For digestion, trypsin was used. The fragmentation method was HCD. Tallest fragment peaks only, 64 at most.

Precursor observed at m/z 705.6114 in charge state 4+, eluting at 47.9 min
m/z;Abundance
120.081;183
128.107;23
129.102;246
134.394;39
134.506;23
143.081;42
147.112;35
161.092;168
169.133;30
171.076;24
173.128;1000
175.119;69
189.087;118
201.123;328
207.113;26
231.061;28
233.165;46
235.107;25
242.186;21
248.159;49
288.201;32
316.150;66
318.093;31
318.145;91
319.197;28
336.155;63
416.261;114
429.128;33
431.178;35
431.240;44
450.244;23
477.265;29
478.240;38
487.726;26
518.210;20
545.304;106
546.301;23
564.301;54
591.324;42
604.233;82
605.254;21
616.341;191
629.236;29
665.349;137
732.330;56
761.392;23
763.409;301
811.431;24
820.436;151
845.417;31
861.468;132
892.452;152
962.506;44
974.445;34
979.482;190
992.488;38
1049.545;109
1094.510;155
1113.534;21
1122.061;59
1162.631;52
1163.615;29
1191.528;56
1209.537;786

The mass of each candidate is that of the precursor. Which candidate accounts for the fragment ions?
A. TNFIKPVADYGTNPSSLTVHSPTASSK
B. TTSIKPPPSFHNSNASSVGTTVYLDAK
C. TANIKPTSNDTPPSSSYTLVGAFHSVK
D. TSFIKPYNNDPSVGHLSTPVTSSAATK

D, TSFIKPYNNDPSVGHLSTPVTSSAATK. Matches (b and y ions) = 3 for A, 1 for B, 1 for C and 14 for D.

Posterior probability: 99%
Fragment ions: y1-H2O at 129.102, immonium F at 120.081, a2 at 161.092, y17 2+ at 820.436, y7 at 665.349, y9 at 861.468, b2 at 189.087, y11 at 1049.545, b3-H2O at 318.145, int(PYNND) at 604.233, b3 at 336.155, y6 at 564.301, y12 at 1162.631, y2 at 248.159, y9 2+ at 431.240, y10 at 962.506, int(PSVGHL) at 591.324, int(PSVGH) at 478.240, y1 at 147.112, y5 at 477.265, y3 at 319.197, b2-H2O at 171.076, y17-H2O 2+ at 811.431, y22-NH3 2+ at 1113.534